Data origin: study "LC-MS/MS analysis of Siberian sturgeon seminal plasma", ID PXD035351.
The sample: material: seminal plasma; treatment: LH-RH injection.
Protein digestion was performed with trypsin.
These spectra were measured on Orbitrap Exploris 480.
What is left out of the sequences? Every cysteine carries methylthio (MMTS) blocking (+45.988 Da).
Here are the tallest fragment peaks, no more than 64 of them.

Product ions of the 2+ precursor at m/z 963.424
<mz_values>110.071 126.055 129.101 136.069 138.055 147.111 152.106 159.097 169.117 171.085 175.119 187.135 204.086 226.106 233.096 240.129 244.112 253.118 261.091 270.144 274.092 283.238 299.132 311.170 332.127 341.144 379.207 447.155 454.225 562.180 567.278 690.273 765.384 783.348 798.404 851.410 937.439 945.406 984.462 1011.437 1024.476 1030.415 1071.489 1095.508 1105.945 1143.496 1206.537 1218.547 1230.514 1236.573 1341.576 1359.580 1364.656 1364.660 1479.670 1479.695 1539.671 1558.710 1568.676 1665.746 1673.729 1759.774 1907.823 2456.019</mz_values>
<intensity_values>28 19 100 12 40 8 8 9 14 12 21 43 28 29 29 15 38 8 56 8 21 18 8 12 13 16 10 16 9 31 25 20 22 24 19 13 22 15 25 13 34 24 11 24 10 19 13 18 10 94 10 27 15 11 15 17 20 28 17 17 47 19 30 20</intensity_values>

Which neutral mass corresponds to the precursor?
The expression (m/z − 1.00728) × 2 evaluates to 1924.833 Da.

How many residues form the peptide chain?
Residue count: 17.

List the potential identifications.
MEADDKPQDLSEKADSF
Confidence in the match: confident, 99%

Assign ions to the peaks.
233.096 -> a2, 253.118 -> y2, 261.091 -> b2, 332.127 -> b3, 341.144 -> internal-PQD, 447.155 -> b4, 562.180 -> b5, 567.278 -> y5, 690.273 -> b6, 783.348 -> y7, 1030.415 -> b9, 1143.496 -> b10, 1218.547 -> y11-H2O, 1230.514 -> b11, 1236.573 -> y11, 1341.576 -> b12-H2O, 1359.580 -> b12, 1364.660 -> y12, 1479.695 -> y13, 1558.710 -> b14, 1665.746 -> y15, 1673.729 -> b15

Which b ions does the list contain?
b2, b3, b4, b5, b6, b9, b10, b11, b12, b14 and b15.